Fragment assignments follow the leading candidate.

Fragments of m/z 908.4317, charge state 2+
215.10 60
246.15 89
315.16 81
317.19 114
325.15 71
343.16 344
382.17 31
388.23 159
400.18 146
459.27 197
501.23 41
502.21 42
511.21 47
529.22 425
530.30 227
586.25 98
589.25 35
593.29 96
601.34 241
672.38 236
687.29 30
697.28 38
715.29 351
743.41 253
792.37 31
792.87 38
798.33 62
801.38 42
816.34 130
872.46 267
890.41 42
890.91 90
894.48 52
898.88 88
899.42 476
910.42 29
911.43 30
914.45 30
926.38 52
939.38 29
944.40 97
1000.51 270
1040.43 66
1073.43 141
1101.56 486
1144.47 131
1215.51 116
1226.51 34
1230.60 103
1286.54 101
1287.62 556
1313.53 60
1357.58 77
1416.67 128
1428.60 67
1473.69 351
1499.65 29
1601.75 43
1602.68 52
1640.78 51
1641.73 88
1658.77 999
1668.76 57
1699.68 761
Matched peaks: 899.42 parent-18^2
Possible identities:
1) MAAAAAAAAEQQSSNGPVK[+43.0058]	toss-up, 60%
Neutral mass: 1814.849 Da

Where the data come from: The sample under study is from Homo sapiens. Sample details: strain: BT-474; material: cultured breast cancer cells; extract: full proteome, hydrophilic strong anion exchange fractionation; fraction: 13. Protease for the digest: trypsin. Peptides were fragmented with HCD.